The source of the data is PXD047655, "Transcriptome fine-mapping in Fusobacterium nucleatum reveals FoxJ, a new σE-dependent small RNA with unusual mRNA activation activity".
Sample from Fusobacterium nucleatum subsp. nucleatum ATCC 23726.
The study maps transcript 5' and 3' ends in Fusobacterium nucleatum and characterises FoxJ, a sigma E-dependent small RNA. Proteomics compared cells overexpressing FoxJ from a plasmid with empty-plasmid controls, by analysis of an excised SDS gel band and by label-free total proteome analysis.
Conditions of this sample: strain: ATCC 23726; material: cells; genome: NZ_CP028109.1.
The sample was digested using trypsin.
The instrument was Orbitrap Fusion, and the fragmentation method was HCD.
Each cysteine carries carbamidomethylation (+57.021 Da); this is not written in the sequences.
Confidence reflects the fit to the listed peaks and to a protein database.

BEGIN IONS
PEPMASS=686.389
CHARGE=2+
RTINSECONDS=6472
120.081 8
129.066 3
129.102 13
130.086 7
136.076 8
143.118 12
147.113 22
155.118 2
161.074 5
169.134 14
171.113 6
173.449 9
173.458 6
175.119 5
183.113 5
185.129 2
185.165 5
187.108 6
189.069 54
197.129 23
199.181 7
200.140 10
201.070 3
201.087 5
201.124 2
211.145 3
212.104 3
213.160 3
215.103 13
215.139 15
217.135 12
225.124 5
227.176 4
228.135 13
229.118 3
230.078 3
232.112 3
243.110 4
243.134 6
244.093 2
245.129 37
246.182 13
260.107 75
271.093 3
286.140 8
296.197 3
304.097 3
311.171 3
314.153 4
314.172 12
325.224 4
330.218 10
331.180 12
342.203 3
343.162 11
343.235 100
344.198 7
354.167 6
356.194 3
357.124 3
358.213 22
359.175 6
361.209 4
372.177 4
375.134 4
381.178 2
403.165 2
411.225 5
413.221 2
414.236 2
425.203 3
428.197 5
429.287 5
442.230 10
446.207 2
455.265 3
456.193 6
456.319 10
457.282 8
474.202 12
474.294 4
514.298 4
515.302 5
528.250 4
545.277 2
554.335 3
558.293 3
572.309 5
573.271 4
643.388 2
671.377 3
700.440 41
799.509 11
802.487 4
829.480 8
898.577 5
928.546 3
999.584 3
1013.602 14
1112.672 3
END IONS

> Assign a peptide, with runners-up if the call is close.
MGAVDVVPFIPVK (almost certain, 99%)

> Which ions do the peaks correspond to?
120.08 immonium F; 129.07 int GA; 129.10 y1-H2O+; 130.09 y1-NH3+; 143.12 int AV-CO; 147.11 y1+; 161.07 a2+; 169.13 int VP-CO; 171.11 int AV; 187.11 int VD-CO; 189.07 b2+; 197.13 int VP; 211.15 int IP; 215.10 int VD; 217.14 int PF-CO; 228.14 int GAV; 232.11 a3+; 245.13 int PF; 246.18 y2+; 260.11 b3+; 286.14 int AVD; 296.20 int VVP; 314.17 int VDV; 325.22 y3-H2O+; 331.18 a4+; 343.16 int GAVD; 343.24 y3+; 344.20 int VPF; 358.21 int PFI; 359.18 b4+; 411.23 int DVVP; 446.21 a5+; 455.27 int PFIP; 456.19 b5-H2O+; 456.32 y4+; 457.28 int VPFI; 474.20 b5+; 545.28 a6+; 554.34 int PFIPV; 573.27 b6+; 700.44 y6+; 799.51 y7+; 898.58 y8+; 1013.60 y9+; 1112.67 y10+